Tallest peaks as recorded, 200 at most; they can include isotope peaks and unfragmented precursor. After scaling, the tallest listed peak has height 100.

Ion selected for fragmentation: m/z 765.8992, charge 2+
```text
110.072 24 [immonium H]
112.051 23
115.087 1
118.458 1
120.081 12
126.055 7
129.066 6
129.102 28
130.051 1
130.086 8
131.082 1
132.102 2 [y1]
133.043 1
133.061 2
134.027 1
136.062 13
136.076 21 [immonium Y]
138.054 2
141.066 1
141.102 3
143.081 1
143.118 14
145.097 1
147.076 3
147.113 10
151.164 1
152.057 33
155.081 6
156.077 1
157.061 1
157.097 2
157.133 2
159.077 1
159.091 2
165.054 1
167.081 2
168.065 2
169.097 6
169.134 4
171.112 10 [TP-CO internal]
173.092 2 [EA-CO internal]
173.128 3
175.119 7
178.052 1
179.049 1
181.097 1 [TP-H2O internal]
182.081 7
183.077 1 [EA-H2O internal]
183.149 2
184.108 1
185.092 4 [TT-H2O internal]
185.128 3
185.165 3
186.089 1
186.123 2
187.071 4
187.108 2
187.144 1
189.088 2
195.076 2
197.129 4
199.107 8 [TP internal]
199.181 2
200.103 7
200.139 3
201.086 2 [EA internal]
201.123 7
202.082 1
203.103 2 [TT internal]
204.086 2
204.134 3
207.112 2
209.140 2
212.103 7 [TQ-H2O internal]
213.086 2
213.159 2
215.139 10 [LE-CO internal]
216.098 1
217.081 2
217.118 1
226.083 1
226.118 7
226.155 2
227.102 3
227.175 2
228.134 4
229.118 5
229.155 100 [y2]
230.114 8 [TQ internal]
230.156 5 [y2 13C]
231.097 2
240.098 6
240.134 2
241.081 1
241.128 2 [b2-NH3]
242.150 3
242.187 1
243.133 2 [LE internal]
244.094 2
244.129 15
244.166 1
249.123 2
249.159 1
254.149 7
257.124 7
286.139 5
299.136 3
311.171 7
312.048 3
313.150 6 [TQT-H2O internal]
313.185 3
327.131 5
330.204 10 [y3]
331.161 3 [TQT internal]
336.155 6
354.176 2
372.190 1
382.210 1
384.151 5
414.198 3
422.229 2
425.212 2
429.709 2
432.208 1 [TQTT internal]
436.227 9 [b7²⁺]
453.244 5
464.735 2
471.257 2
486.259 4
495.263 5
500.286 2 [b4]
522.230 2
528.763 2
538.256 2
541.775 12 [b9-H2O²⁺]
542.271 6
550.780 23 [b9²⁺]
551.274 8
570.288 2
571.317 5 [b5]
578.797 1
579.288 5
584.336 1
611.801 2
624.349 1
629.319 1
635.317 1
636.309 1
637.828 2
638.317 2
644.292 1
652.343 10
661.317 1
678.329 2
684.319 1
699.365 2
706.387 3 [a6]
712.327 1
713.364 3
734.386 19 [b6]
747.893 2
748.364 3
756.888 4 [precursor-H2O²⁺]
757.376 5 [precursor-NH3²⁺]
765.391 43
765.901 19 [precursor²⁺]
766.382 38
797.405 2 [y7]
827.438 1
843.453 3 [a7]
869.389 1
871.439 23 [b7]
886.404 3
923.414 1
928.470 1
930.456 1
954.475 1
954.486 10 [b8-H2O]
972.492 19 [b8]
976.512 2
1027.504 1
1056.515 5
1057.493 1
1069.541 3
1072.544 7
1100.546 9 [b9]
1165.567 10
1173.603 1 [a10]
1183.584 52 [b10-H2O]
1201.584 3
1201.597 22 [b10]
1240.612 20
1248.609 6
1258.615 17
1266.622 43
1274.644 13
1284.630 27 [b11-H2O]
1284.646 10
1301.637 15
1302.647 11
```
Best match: TRLEAYHTQTTPL [probable]
Modifications: none
Elemental formula: C67H107N19O22
Intensity explained: 40%
Source protein: Adenylate kinase 2, mitochondrial (Ak2, Q9WTP6)
Species: Mus musculus
Observed mass: 1529.784 Da
Specificity: one end was not made by the enzyme
Order not fixed by the main ion series: T1-E4

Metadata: Sample: Mus musculus. Recorded for this sample: strain: NOD; material: pancreatic islets. The digestion used trypsin. Instrument = timsTOF. Charge deconvolution was applied to those fragments whose charge was readable.